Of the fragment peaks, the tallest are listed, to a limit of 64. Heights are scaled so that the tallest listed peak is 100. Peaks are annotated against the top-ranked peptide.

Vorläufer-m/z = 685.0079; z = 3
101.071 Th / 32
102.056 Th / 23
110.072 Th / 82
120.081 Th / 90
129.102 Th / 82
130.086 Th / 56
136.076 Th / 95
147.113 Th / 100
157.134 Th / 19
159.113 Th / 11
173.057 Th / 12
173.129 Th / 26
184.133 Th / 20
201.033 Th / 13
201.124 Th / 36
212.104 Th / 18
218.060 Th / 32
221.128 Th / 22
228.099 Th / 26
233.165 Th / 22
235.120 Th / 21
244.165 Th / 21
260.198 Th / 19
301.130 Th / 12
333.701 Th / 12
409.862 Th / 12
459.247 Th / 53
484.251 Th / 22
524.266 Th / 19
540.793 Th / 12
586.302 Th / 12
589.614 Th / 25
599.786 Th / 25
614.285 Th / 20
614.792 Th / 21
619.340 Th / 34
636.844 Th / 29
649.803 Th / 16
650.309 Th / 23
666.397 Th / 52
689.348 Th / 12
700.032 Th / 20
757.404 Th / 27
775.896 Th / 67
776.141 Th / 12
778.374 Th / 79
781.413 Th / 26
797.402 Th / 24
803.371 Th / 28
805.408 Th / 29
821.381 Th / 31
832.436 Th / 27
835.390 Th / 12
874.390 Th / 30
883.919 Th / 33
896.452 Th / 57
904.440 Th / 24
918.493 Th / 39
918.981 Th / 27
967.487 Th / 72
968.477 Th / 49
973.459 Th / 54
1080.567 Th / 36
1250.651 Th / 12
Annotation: 147.113 y1 | 136.076 immonium Y | 129.102 y1-H2O | 110.072 immonium H | 967.487 y8 | 775.896 y13^2 | 896.452 y7 | 130.086 y1-NH3 | 973.459 b9 | 666.397 y5 | 918.493 y16^2 | 201.124 internal-TV | 1080.567 y9 | 218.060 b2 | 874.390 b8 | 832.436 y14^2 | 781.413 y6 | 173.129 internal-TV-CO | 904.440 b16^2 | 484.251 y8^2 | 333.701 y5^2 | 540.793 y9^2 | 301.130 internal-HY | 1250.651 y11
Suggested sequence: GC(+57.02)TALHYAVLADDYRTVK - 90%
Molecular formula: C90H141N25O28S; Error: -3.9 ppm; Explained intensity: 51%; Bond coverage: 12 of 17; From protein: Mitochondrial disaggregase (CLPB, Q9H078); Residues whose order the peaks leave open: G1-C2, T3-A4, H6-Y7, Y14-T16

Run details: Origin (species): Homo sapiens. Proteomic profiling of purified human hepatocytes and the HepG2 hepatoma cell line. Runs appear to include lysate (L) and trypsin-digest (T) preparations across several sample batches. Conditions of this sample: method: Q Exactive, LC-MS/MS. Proteins were digested with trypsin. Method used for fragmentation: HCD.